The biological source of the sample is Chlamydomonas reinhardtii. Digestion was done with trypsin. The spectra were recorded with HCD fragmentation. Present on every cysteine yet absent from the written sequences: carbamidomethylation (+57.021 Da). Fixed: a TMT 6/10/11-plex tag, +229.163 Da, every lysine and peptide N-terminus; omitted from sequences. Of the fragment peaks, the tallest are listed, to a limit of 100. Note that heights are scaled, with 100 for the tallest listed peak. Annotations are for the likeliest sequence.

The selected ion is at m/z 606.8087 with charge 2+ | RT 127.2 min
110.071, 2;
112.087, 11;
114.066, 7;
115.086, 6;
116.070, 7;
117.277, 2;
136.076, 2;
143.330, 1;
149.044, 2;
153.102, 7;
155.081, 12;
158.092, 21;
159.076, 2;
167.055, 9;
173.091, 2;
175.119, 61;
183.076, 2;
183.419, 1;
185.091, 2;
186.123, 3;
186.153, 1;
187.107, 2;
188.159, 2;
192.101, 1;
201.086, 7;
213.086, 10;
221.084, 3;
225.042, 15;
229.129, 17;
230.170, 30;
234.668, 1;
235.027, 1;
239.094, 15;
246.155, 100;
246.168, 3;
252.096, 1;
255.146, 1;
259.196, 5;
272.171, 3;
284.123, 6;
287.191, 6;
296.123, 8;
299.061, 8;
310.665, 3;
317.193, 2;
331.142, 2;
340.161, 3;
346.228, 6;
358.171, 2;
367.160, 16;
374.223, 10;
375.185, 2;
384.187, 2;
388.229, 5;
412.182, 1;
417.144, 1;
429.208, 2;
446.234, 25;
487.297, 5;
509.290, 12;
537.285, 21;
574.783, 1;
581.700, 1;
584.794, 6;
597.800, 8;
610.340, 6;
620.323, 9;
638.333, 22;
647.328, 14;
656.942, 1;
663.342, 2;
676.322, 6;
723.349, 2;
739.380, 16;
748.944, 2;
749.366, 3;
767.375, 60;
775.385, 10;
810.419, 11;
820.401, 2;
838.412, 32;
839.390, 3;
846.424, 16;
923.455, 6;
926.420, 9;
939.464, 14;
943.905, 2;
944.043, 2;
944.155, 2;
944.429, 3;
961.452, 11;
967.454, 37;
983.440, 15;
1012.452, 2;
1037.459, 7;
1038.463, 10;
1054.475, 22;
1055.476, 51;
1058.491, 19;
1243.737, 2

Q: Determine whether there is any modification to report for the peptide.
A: No modifications to list.

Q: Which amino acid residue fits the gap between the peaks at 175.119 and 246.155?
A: Measured gap 71.036 versus residue mass 71.037: a match to alanine (A).

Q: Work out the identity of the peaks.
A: y1 175.119 | y2 246.155 | y4 446.234 | y6 676.322 | y7 839.390 | y8 926.420 | b1 287.191 | b2 374.223 | b3 537.285 | b4 638.333 | b5 767.375 | b6 838.412 | b7 967.454 | y1-NH3 158.092 | y2-NH3 229.129 | y3-NH3 358.171 | y4-NH3 429.208 | b4-H2O 620.323 | b5-H2O 749.366 | b6-H2O 820.401 | a1 259.196 | a2 346.228 | a3 509.290 | a4 610.340 | a5 739.380 | a6 810.419 | a7 939.464 | parent-H2O²⁺ 597.800 | int EA-CO 173.091 | int EA-H2O 183.076 | int EA 201.086 | immonium R-NH3 112.087 | immonium Y 136.076 | tag ion 230.170

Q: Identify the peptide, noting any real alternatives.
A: GSYTEAEAR
Certainty: very high

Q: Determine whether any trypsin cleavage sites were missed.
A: Zero missed sites.

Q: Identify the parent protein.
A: Gliding motility related CaM kinase (CHLRE_16g665364v5, Q6V8K6), residues 284 to 292.

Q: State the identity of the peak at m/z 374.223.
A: Assignment for m/z 374.223: b2, i.e. the first 2 residues (GS), charge 1+.

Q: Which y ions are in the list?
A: y1, y2, y4, y6, y7 and y8.